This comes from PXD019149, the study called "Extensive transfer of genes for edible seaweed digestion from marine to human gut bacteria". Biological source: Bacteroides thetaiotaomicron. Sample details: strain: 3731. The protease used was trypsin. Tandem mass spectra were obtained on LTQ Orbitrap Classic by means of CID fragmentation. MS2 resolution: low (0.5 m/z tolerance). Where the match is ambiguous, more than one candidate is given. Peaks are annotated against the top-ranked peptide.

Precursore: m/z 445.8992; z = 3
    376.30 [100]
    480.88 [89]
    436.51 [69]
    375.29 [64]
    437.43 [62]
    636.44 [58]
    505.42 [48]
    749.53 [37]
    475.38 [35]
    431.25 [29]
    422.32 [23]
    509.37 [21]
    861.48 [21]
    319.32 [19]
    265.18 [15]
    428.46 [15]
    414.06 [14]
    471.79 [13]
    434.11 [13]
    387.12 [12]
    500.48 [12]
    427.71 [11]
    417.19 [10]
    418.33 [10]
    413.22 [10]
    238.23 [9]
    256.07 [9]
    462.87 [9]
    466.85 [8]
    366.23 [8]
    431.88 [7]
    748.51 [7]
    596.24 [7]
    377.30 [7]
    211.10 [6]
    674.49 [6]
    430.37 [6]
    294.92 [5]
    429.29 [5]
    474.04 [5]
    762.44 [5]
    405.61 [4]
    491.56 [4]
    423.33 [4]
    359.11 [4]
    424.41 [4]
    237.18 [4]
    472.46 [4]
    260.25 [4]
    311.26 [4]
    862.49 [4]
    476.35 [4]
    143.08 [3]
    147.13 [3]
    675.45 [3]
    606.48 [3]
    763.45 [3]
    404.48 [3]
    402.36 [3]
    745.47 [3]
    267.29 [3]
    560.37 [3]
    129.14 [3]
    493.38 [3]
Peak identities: [(376.30, "y4"), (480.88, "b10++"), (475.38, "y5"), (431.25, "b9++ or a5"), (422.32, "b9-H2O++"), (509.37, "b11++"), (861.48, "b9"), (319.32, "y3"), (471.79, "b10-H2O++"), (500.48, "b11-H2O++"), (238.23, "y5++"), (256.07, "b3-H2O"), (748.51, "b8"), (377.30, "y4 isotope"), (862.49, "b9 isotope"), (476.35, "y5 isotope"), (402.36, "b4"), (560.37, "b6")]
Shortlist:
1. TGDKGTTSLVGGSR | firm
Modifications: none; Monoisotopic mass: 1334.6790 Da; Precursor error: -2.4 ppm; Backbone bonds with an ion: 6 of 13; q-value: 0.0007; Measured neutral mass: 1334.676 Da; Order not shown by the fragments: T1-K4, G5-T6, T7-S8, G12-R14